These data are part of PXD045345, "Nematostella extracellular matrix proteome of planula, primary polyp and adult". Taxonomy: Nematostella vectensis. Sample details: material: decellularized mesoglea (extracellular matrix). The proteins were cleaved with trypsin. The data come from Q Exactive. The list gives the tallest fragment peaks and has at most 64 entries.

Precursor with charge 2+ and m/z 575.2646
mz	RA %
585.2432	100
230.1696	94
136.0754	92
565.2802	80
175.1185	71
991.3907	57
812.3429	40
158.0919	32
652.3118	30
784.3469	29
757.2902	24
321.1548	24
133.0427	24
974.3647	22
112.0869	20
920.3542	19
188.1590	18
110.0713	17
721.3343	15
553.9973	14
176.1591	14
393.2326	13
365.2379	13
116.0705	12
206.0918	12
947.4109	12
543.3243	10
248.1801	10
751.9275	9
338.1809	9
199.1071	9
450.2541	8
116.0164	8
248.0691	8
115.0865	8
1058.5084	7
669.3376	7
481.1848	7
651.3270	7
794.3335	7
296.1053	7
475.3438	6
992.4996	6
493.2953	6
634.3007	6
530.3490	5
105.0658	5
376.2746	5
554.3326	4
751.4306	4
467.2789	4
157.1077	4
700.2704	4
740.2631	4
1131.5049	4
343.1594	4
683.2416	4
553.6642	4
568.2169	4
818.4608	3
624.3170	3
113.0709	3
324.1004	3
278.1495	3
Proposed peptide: (+229.16)-YGDSC(+57.02)YR [99%]
Modified residues: a TMT 6/10/11-plex tag on the N-terminus and carbamidomethylation on C5
Monoisotopic mass: 1148.5123 Da
Bond coverage: 6 of 6
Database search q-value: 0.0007
Taxon: Nematostella vectensis
Order not fixed by the main ion series: none
Explained peaks:
| m/z | ion |
|---|---|
| 112.09 | immonium R-NH3 |
| 133.04 | immonium C(cam) |
| 136.08 | immonium Y |
| 157.11 | y1-H2O |
| 158.09 | y1-NH3 |
| 175.12 | y1 |
| 230.17 | tag ion |
| 248.07 | int. SC(+57.02) |
| 296.11 | int. C(+57.02)Y-CO |
| 321.15 | y2-NH3 |
| 324.10 | int. C(+57.02)Y |
| 338.18 | y2 |
| 365.24 | a1 |
| 393.23 | b1 |
| 450.25 | b2 |
| 481.18 | y3-NH3 |
| 565.28 | b3 |
| 568.22 | y4-NH3 |
| 585.24 | y4 |
| 624.32 | a4 |
| 634.30 | b4-H2O |
| 652.31 | b4 |
| 683.24 | y5-NH3 |
| 700.27 | y5 |
| 740.26 | y6-NH3 |
| 757.29 | y6 |
| 784.35 | a5 |
| 794.33 | b5-H2O |
| 812.34 | b5 |